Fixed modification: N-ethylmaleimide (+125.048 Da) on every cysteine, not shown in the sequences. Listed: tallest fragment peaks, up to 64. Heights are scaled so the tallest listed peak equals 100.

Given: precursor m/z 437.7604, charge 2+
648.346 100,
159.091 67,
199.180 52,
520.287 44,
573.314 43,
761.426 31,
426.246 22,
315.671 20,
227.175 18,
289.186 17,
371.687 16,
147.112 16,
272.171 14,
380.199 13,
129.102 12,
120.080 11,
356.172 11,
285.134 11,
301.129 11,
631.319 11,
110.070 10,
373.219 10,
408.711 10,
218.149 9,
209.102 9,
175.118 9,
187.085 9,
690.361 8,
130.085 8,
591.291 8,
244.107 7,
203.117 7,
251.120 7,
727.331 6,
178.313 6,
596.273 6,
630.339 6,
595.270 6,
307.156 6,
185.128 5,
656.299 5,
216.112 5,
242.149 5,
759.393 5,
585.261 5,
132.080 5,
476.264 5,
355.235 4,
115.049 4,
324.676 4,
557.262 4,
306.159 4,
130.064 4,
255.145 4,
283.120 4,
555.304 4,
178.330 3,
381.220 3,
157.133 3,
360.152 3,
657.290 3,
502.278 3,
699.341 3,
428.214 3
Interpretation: ILQFTPR, tentative, 50%; or LLQFTPR, tentative, 50%
The I/L forms fit the peaks equally well.
Observed mass: 873.506 Da
Fragment assignments (first sequence): y1+ at 175.118; y2+ at 272.171; y3+ at 373.219; y4+ at 520.287; y5+ at 648.346; y5++ at 324.676; y6+ at 761.426; y6++ at 381.220; b2+ at 227.175; b3+ at 355.235; y2-NH3+ at 255.145; y4-H2O+ at 502.278; y5-H2O+ at 630.339; y5-NH3+ at 631.319; y5-H2O++ at 315.671; a2+ at 199.180; LQ internal at 242.149; Imm-F at 120.080

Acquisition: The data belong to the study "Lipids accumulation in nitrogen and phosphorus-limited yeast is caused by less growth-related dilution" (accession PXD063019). Species listed for the study: Yarrowia lipolytica and Rhodotorula toruloides. Conditions of this sample: strain: IFO0880; material: cells; method: label-free data-dependent acquisition, Orbitrap Fusion Lumos. Proteolytic enzyme: trypsin. The technique used to fragment the peptides was HCD.